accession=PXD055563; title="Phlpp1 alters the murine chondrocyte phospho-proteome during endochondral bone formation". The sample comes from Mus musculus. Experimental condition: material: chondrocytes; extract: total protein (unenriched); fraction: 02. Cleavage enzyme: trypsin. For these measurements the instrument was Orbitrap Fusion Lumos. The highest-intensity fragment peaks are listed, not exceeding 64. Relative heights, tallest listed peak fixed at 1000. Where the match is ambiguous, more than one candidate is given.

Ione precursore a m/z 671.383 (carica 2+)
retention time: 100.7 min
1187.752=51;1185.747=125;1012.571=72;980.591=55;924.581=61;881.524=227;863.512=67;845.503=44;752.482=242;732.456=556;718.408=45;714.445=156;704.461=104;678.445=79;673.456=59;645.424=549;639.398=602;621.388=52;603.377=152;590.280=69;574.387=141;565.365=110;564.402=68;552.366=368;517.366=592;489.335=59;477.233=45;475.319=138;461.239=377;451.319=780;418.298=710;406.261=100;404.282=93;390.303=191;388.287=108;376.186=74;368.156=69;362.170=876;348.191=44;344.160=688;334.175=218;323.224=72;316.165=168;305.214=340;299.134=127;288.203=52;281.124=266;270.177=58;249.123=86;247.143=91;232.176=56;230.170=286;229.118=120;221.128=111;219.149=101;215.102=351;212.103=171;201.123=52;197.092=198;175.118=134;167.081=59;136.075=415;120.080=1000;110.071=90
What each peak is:
120.080  immonium F
362.170  b_3
451.319  y_1
344.160  b_3-H2O
639.398  y_3
461.239  b_4
552.366  y_2
215.102  b_2
305.214  intact tag
752.482  y_4
881.524  y_5
334.175  a_3
197.092  b_2-H2O
229.118  internal-VE
221.128  internal-TF-CO
219.149  internal-FV-CO
247.143  internal-FV
249.123  internal-TF
376.186  internal-FVE
590.280  b_5
863.512  y_5-H2O
980.591  y_6
621.388  y_3-H2O
201.123  internal-LS
477.233  internal-TFVE
348.191  internal-TFV
Peptide call: (ac)-ATFVELSTK(tmtpro) [secure]
Modified residues: acetylation on the N-terminus and a TMTpro tag on K9; Theoretical neutral mass: 1340.7512 Da; Share of listed intensity explained: 53%; Backbone bonds with an ion: 7 of 8; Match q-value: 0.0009; Measured neutral mass: 1340.751 Da